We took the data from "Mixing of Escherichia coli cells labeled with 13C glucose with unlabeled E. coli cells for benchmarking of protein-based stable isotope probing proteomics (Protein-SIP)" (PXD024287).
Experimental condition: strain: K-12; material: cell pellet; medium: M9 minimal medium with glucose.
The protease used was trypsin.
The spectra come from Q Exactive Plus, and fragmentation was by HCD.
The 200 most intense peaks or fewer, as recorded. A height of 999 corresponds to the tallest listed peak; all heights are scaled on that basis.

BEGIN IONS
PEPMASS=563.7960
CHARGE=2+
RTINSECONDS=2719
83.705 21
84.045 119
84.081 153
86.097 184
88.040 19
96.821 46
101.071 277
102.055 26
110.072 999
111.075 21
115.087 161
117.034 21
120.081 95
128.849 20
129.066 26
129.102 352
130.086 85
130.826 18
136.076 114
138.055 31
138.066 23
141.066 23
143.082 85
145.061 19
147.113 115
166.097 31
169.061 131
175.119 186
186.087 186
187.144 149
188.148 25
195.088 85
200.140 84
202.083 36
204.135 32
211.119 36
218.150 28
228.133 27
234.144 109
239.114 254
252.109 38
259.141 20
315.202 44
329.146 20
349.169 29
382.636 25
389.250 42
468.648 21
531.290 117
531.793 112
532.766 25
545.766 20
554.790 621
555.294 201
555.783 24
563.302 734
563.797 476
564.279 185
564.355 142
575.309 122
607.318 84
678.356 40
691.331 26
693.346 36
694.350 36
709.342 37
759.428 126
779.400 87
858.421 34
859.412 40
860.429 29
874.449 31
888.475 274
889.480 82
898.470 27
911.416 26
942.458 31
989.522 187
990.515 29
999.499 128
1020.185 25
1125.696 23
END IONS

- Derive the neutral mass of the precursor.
  1125.577 Da = 2 × (m/z − 1.00728).

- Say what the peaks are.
  175.119 = y1+; 389.250 = y3+; 575.309 = y5+; 759.428 = y7+; 888.475 = y8+; 989.522 = y9+; 239.114 = b2+; 259.141 = y2-NH3+; 211.119 = a2+; 554.790 = precursor-H2O++; 563.797 = precursor++; 84.045 = immonium E-H2O; 86.097 = immonium L/I; 102.055 = immonium E; 110.072 = immonium H; 111.075 = immonium H M+1; 555.294 = precursor-H2O++ M+1; 889.480 = y8+ M+1

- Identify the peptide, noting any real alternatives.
  HTEALGELTR
Confidence in the match: 99%
Apparently also in the isolation window: GQYTAGFAQGK/2 at m/z 564.28, with 147.113 = y1+; 186.087 = b2+; 204.135 = y2+; 607.318 = y6+; 678.356 = y7+; 779.400 = y8+; 942.458 = y9+